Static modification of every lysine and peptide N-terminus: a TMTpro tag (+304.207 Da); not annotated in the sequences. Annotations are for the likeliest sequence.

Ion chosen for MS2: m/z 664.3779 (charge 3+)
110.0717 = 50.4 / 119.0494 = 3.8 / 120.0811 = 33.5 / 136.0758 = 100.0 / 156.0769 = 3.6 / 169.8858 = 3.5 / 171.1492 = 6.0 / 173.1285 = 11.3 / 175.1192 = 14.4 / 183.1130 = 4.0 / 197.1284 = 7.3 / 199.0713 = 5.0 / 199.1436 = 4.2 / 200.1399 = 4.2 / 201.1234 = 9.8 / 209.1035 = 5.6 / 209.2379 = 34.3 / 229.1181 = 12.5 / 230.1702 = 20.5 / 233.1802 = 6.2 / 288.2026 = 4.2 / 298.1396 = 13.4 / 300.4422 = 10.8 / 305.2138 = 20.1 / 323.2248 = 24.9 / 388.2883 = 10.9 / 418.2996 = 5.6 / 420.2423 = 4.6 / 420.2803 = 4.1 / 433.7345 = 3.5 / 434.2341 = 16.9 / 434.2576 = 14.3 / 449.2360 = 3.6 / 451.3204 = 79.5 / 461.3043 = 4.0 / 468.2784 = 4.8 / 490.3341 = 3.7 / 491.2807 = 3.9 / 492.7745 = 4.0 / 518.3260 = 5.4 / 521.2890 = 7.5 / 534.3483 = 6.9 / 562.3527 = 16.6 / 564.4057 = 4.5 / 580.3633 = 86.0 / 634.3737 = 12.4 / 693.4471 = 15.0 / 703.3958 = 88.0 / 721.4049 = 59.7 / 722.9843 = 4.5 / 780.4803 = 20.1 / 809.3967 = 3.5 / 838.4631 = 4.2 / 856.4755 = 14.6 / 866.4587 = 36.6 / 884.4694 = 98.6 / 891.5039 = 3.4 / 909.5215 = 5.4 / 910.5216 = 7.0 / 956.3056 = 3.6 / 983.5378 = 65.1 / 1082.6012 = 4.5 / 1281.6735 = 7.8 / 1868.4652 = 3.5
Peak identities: 451.3204 is y1 | 580.3633 is y2 | 693.4471 is y3 | 780.4803 is y4 | 909.5215 is y5 | 434.2576 is b1 | 521.2890 is b2 | 634.3737 is b3 | 721.4049 is b4 | 884.4694 is b5 | 983.5378 is b6 | 1082.6012 is b7 | 562.3527 is y2-H2O | 891.5039 is y5-H2O | 703.3958 is b4-H2O | 866.4587 is b5-H2O | 856.4755 is a5 | 171.1492 is internal-VV-CO | 173.1285 is internal-SL-CO | 183.1130 is internal-SL-H2O | 199.1436 is internal-VV | 201.1234 is internal-SL | 229.1181 is internal-VE | 136.0758 is Imm-Y | 305.2138 is whole tag
Candidate: ESLSYVVESIEK, probability 99%
Calculated monoisotopic mass: 1990.1120 Da
Precursor mass error: -0.0 ppm
Bond coverage: 11 of 11
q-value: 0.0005
Neutral mass: 1990.112 Da

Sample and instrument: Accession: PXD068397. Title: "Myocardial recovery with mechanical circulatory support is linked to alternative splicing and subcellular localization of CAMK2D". Biological source: Homo sapiens. Protease: trypsin. Tandem mass spectra were obtained on Q Exactive HF-X. Where isotope peaks gave a fragment's charge, it was converted to its singly charged m/z.